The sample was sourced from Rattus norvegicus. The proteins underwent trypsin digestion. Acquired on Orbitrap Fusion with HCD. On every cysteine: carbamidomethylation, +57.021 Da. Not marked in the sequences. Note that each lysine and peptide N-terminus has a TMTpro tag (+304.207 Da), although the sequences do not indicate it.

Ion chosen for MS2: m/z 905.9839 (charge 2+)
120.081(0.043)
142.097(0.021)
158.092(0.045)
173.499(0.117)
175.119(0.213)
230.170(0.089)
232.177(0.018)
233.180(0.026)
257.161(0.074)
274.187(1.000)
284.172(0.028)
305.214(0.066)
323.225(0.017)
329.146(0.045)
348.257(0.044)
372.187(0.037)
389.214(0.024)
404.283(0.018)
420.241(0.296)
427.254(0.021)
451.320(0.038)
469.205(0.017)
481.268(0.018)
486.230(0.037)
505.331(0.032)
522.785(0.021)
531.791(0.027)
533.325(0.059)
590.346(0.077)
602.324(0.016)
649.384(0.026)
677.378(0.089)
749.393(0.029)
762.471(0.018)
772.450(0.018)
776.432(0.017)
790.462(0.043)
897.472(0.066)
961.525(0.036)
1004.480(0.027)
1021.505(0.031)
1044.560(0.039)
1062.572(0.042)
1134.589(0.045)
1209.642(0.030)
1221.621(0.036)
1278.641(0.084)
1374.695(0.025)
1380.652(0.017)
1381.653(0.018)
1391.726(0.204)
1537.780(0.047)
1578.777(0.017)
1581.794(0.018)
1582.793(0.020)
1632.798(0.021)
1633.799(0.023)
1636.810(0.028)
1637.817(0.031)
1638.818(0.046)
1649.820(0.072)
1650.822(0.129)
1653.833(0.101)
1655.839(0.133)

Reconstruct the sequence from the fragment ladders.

For precursor m/z 905.9839 and charge 2+: neutral mass 1809.953 Da.

y ladder from the C-terminus, baseline water + proton = 19.018:
y1 175.119: +156.101 = R
y2 274.187: +99.068 = V
y3 389.214: +115.027 = D
y5 602.324: +213.110 = tentatively G + R, or N + V, order unknown
y6 749.393: +147.069 = F
y ion 1021.505: +272.112 = unidentified residues
y ion 1134.589: +113.084 = L/I
y ion 1221.621: +87.032 = S
y ion 1278.641: +57.020 = G
y ion 1391.726: +113.085 = L/I
From the end of the y ladder to the whole peptide (MH+): 419.23 = D with the terminal +304.21

b ladder as read from the N-terminus, with a proton (1.007) as the base:
b1 420.241: +419.234 = D with the terminal +304.21
b2 533.325: +113.084 = L/I
b3 590.346: +57.021 = G
b4 677.378: +87.032 = S
b5 790.462: +113.084 = L/I
b7 961.525: +171.063 = tentatively G + N, order unknown
b8 1062.572: +101.047 = T
b9 1209.642: +147.070 = F
b ion 1537.780: +328.138 = unidentified residues
The whole peptide (MH+ - H2O) lies 255.17 above the last b ion, matching tentatively R + V, order unknown

Combined: DLGSL<gap 171.063>TF<gap 213.110>DVR. These steps give only the mass of each gap. Read L as L or I.

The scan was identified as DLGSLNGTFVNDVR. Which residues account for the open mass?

NG weighs 171.064, for the gap of 171.063.
VN weighs 213.111, for the gap of 213.110.
The whole peptide comes to 1809.955 Da, against 1809.953 measured.

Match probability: 99%
Peak annotations: immonium F 120.081; y1-NH3 158.092; y1 175.119; y2-NH3 257.161; y2 274.187; cleaved tag 305.214; int(VND) 329.146; y3-NH3 372.187; y3 389.214; b1 420.241; y4-NH3 486.230; a2 505.331; b2 533.325; b3 590.346; y5 602.324; a4 649.384; b4 677.378; y6 749.393; a5 762.471; b5-H2O 772.450; b5 790.462; prec-NH3²⁺ 897.472; b7 961.525; y9-NH3 1004.480; y9 1021.505; b8-H2O 1044.560; b8 1062.572; y10 1134.589; b9 1209.642; y11 1221.621; y12 1278.641; y13-NH3 1374.695; y13 1391.726; b12 1537.780